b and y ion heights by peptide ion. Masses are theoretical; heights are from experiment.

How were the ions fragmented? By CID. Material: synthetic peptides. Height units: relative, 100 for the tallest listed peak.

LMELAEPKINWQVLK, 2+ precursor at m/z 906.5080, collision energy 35
359.265 3 y3+
374.174 9 b3+
450.769 2 y7++
487.324 8 y4+
513.289 3 b9++
514.816 2 y8++
558.296 5 b5+
563.343 6 y9++
627.864 2 y10++
663.350 4 b11++
673.403 5 y5+
687.338 10 b6+
719.924 23 y12++
727.379 5 b12++
776.913 13 b13++
784.391 15 b7+
787.446 11 y6+
833.455 12 b14++
849.966 13 y14++
900.530 3 y7+
912.486 1 b8+
1025.570 5 b9+
1028.625 6 y8+
1125.678 100 y9+
1139.613 6 b10+
1254.720 24 y10+
1325.758 19 y11+
1438.842 3 y12+
1453.751 5 b12+
1552.819 11 b13+
1567.884 2 y13+
1665.903 5 b14+

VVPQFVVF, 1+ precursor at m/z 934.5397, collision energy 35
511.292 1 y4+
571.324 32 b5+
670.392 50 b6+
736.403 100 y6+
769.461 71 b7+

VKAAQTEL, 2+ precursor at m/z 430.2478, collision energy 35
132.102 19 y1+
228.171 51 b2+
261.145 6 y2+
299.208 13 b3+
300.179 3 b6++
362.192 58 y3+
364.701 40 b7++
370.245 23 b4+
490.251 26 y4+
498.303 55 b5+
561.288 5 y5+
599.351 20 b6+
632.325 69 y6+
728.394 100 b7+
760.420 7 y7+

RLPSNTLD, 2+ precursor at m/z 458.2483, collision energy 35
134.045 1 y1+
247.129 5 y2+
270.192 6 b2+
335.188 9 b6++
348.177 1 y3+
391.730 100 b7++
568.320 2 b5+
646.304 6 y6+
669.368 27 b6+
782.452 11 b7+